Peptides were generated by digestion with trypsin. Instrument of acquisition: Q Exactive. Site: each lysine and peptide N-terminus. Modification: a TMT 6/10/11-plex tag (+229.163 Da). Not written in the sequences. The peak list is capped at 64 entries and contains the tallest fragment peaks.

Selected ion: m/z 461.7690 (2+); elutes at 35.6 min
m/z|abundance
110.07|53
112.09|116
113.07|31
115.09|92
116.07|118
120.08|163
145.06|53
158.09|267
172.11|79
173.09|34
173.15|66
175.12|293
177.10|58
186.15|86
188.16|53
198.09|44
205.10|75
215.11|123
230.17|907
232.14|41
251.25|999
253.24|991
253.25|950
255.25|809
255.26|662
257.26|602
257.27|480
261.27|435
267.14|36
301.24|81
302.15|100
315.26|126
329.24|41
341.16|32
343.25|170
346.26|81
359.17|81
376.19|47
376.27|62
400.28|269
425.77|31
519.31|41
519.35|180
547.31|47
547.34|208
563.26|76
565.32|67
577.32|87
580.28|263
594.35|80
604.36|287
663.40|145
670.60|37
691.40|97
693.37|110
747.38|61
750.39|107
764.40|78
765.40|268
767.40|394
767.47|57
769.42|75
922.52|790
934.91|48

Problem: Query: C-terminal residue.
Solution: Arginine, written R.

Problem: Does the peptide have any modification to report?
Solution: None.

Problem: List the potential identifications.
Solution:
- LGFGSGR (0.99)

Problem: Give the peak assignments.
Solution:
ion	m/z
imm. R-NH3	112.09
imm. F	120.08
y1-NH3	158.09
y1	175.12
y2-NH3	215.11
intact tag	230.17
y2	232.14
y3-NH3	302.15
a1	315.26
b1	343.25
y4-NH3	359.17
y4	376.19
b2	400.28
a3	519.35
b3	547.34
y6-NH3	563.26
y6	580.28
b4	604.36
a5	663.40
b5	691.40
parent	922.52

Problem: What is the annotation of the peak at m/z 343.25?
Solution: m/z 343.25 is identified as b1, representing the first residue (L), charge 1+.

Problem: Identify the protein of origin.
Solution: peptide-methionine (S)-S-oxide reductase (KIW84_020300, A0A9D4Y6R3, Pisum sativum), residues 71 to 77.

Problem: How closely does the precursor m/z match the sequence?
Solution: The deviation from the calculated m/z of 461.7690 is -0.1 ppm.

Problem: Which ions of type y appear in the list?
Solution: y1, y2, y4 and y6.